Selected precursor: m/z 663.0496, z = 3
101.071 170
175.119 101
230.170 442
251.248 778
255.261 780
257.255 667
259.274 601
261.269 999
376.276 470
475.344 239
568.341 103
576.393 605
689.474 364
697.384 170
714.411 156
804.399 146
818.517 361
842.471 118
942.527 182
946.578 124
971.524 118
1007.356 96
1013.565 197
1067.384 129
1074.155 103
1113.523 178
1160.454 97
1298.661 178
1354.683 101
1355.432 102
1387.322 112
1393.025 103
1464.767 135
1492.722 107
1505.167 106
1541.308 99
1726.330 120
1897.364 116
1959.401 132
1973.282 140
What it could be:
1. (tmt)-RQAEQQAQELTVK(tmt) (confidence 0.99)
Formula: C79[13C]8H149N23[15N]2O27
Calculated mass: 1986.1264 Da
Intensity explained: 35%
Cleavages seen: 8 of 12
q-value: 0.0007
Protein: Myosin heavy chain (MGAL_10B062845, A0A8B6EPW8)
Residues: 780-792
Taxon: Mytilus galloprovincialis
Precursor neutral mass: 1986.127 Da
Fragment matches: y3 576.393, y1 376.276, whole tag 230.170, y4 689.474, y5 818.517, y2 475.344, b9 1298.661, Imm-Q 101.071, b4-NH3 697.384, b4 714.411, y6 946.578, b5 842.471, b3-NH3 568.341

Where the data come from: Source species: Mytilus galloprovincialis. Experimental condition: run type: fraction series; material: gills; mixed conditions: control, solvent control (acetone) and TDCPP 10 µg/L at 7 and 28 days; extract: high pH reversed-phase peptide fraction; fraction: fraction 4. Protease used: trypsin. Mass spectrometer used: LTQ Orbitrap Elite.